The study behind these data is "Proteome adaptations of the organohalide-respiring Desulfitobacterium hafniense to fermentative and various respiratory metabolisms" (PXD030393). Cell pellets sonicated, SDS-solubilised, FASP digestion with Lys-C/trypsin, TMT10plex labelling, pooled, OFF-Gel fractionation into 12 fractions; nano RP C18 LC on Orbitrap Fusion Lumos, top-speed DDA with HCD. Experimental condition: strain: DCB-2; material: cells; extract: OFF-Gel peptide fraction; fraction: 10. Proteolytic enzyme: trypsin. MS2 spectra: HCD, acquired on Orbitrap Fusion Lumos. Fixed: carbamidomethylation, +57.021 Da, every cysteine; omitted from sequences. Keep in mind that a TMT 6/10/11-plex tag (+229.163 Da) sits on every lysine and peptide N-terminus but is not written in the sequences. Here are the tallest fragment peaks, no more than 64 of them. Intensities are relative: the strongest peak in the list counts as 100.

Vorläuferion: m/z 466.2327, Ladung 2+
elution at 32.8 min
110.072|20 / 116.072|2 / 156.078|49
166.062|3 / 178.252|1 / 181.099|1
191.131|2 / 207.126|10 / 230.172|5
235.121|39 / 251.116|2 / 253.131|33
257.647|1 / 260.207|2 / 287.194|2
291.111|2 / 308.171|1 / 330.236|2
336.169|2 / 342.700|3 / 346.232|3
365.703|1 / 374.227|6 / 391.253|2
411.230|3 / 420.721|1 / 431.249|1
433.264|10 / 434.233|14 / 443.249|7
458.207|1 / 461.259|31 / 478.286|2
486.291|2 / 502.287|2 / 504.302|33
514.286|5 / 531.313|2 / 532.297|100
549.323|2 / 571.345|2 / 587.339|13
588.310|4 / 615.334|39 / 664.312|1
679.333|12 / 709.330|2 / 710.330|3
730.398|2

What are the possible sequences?
GSSAM(ox)PH, high

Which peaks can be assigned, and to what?
156.078 y(1)+ +H | 253.131 y(2)+ +P | 287.194 b(1)+ +G | 374.227 b(2)+ +S | 461.259 b(3)+ +S | 532.297 b(4)+ +A | 679.333 b(5)+ +M(ox) | 235.121 y(2)-H2O+ | 336.169 y(3)-CH4SO+ | 443.249 b(3)-H2O+ | 514.286 b(4)-H2O+ | 615.334 b(5)-CH4SO+ | 346.232 a(2)+ | 433.264 a(3)+ | 504.302 a(4)+ | 434.233 precursor-CH4SO++ | 110.072 immonium H | 230.172 tag ion